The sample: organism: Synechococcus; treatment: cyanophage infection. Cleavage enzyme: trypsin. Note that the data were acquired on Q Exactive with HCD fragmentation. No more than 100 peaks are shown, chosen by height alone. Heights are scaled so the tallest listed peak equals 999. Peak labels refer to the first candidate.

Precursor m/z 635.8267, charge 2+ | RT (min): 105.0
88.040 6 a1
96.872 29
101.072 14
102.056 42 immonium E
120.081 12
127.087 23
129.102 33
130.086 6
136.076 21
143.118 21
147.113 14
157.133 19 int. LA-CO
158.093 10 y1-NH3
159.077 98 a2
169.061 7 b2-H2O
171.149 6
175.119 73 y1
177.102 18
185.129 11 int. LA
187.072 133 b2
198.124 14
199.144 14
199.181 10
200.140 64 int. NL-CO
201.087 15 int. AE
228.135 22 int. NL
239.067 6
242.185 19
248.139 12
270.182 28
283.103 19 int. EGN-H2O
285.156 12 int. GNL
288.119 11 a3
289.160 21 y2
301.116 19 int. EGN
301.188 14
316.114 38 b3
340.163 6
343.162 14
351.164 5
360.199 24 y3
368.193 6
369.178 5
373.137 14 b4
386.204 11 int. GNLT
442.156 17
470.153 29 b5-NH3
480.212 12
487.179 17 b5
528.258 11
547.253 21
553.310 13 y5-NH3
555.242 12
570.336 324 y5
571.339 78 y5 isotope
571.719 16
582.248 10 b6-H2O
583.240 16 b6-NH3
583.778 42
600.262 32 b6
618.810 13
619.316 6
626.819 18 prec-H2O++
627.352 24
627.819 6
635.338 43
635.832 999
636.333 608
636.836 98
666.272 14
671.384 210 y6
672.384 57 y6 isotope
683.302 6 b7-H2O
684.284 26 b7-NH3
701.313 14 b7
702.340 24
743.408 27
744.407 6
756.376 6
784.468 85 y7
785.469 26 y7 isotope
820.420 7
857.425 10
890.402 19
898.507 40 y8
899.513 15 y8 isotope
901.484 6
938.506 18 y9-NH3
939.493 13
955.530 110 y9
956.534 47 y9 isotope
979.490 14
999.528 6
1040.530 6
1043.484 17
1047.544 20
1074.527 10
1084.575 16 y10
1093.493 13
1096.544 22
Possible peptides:
1. DAEGNLTPLANR - confident
Matched intensity: 43% | Observed mass: 1269.639 Da